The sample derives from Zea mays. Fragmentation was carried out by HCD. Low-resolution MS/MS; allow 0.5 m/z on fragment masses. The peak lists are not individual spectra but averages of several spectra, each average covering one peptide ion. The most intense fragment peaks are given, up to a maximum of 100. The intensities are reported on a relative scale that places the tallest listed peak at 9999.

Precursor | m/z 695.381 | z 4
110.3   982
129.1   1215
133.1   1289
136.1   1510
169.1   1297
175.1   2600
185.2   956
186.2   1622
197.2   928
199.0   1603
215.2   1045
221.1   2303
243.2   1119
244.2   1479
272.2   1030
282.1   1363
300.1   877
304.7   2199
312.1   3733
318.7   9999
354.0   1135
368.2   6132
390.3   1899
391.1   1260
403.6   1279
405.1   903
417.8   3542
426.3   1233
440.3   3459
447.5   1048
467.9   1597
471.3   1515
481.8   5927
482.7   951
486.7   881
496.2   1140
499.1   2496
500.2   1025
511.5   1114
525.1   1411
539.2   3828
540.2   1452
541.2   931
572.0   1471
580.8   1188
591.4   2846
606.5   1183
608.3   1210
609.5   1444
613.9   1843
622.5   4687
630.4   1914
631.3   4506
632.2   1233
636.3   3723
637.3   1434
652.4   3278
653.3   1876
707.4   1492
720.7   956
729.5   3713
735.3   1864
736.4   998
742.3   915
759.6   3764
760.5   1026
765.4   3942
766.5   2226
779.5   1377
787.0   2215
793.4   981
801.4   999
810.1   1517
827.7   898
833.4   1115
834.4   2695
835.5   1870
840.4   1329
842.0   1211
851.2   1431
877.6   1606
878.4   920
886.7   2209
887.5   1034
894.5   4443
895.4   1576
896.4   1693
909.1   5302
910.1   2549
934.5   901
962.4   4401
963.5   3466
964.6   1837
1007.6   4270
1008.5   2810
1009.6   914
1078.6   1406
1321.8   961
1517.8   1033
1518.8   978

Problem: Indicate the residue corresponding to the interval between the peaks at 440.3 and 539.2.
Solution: The gap equals 98.9 and corresponds to valine (V), which has a residue mass of 99.1.

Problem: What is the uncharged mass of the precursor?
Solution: Using (m/z − 1.00728) × 4, the mass is 2777.495 Da.

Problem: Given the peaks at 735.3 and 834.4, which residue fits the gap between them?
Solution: The spacing of 99.1 matches valine (V), whose residue mass is 99.1.

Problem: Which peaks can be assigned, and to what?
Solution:
175.1  y1
312.1  y2
440.3  y3
539.2  y4
652.4  y5
765.4  y6
894.5  y7
1007.6  y8
1078.6  y9
1321.8  y11
1517.8  y13
759.6  y13^2
810.1  y14^2
909.1  y16^2
272.2  b2
636.3  b5
318.7  b5^2
735.3  b6
834.4  b7
417.8  b7^2
962.4  b8
481.8  b8^2
580.8  b10^2
631.3  b11^2
729.5  b13^2
787.0  b14^2
851.2  b15^2
886.7  b16^2
842.0  b15-H2O^2
129.1  a1
244.2  a2
471.3  a4
608.3  a5
707.4  a6
368.2  b6^2 or b3-H2O
540.2  y4 13C
637.3  b5 13C
736.4  b6 13C
766.5  y6 13C
835.5  b7 13C
895.4  y7 13C
963.5  b8 13C
1008.5  y8 13C
1518.8  y13 13C

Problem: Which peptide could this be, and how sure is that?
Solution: RDNLHVVQPTTPVDQALELLVQHR
Posterior probability: 0.99
Lower-ranked matches: none

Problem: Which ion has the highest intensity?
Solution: m/z 318.7 = b5^2; the first 5 residues (RDNLH), charge 2+.

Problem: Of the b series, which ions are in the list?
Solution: b2, b5, b6, b7, b8, b10, b11, b13, b14, b15 and b16.

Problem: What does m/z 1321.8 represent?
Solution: m/z 1321.8 is due to y11, that is, the last 11 residues (DQALELLVQHR), charge 1+.

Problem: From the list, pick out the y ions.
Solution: y1, y2, y3, y4, y5, y6, y7, y8, y9, y11, y13, y14 and y16.